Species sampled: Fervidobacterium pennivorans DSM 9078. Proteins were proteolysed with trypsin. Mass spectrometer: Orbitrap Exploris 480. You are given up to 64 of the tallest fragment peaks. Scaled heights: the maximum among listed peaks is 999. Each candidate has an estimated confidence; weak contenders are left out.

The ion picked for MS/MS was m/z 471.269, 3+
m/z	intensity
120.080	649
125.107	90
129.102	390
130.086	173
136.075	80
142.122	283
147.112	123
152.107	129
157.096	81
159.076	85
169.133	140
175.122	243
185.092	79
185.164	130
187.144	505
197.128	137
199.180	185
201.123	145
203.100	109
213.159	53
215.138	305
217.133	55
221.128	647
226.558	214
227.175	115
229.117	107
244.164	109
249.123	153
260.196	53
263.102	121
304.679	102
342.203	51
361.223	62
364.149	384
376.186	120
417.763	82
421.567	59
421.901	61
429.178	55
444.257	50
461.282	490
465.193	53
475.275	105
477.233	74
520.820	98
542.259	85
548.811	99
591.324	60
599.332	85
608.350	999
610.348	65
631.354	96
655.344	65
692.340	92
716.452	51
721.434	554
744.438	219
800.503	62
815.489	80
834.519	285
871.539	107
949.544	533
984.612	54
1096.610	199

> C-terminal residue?
Arginine (R)

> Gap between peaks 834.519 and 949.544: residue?
Gap 115.025: aspartate (D), residue mass 115.027.

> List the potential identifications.
LTTFDLLFGTKR (prob. 99%)

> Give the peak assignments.
461.282 y4, 608.350 y5, 304.679 y5^2, 721.434 y6, 361.223 y6^2, 834.519 y7, 417.763 y7^2, 949.544 y8, 475.275 y8^2, 1096.610 y9, 548.811 y9^2, 599.332 y10^2, 215.138 b2, 444.257 y4-NH3, 591.324 y5-NH3, 197.128 b2-H2O, 187.144 a2, 159.076 internal-GT, 185.092 internal-TT-H2O, 199.180 internal-LL-CO, 201.123 internal-DL-CO, 203.100 internal-TT, 221.128 internal-TF-CO, 227.175 internal-LL, 229.117 internal-DL, 249.123 internal-TF, 263.102 internal-FD, 342.203 internal-DLL, 364.149 internal-TFD, 376.186 internal-FDL, 477.233 internal-TFDL, 120.080 immonium F

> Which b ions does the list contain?
b2.

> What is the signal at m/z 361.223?
The ion y6^2 accounts for m/z 361.223: the last 6 residues (LFGTKR), charge 2+.

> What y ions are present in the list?
y4, y5, y6, y7, y8, y9 and y10.

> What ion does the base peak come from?
The peak at m/z 608.350 is the ion y5, which here means the last 5 residues (FGTKR), charge 1+.